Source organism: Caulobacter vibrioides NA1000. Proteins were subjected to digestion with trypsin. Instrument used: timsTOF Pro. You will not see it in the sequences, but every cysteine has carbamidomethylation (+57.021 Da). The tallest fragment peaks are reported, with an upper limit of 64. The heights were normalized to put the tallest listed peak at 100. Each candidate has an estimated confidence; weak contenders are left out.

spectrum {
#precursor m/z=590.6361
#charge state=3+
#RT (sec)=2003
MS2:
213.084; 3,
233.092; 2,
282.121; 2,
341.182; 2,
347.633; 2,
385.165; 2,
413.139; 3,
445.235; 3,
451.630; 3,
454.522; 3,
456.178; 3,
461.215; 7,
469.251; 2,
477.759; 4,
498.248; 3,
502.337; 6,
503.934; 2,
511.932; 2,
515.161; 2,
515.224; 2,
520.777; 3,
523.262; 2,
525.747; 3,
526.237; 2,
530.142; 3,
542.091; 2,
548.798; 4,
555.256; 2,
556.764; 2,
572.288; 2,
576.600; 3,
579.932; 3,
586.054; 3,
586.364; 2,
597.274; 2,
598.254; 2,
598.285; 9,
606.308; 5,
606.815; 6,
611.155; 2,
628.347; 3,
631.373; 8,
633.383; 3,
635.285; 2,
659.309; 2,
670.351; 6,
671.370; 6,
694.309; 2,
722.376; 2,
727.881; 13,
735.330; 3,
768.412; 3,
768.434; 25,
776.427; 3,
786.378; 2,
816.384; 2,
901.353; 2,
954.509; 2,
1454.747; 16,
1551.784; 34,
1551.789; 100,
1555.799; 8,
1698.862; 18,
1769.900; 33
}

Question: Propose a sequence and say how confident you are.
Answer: AFPDKDAAWHETILR
Confidence: secure

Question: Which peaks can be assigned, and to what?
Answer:
m/z 213.08: int. PD
m/z 341.18: int. PDK
m/z 469.25: y7-NH3 2+
m/z 477.76: y7 2+
m/z 502.34: y4
m/z 548.80: y9 2+
m/z 598.29: int. PDKDAA
m/z 606.31: y10 2+
m/z 606.82: y10 2+ 13C
m/z 631.37: y5
m/z 670.35: y11 2+
m/z 727.88: y12 2+
m/z 768.43: y6
m/z 816.38: b8
m/z 954.51: y7
m/z 1454.75: y12
m/z 1551.79: y13
m/z 1698.86: y14
m/z 1769.90: parent

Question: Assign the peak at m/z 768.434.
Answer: The identity of the m/z 768.434 peak is y6: the last 6 residues (HETILR), charge 1+.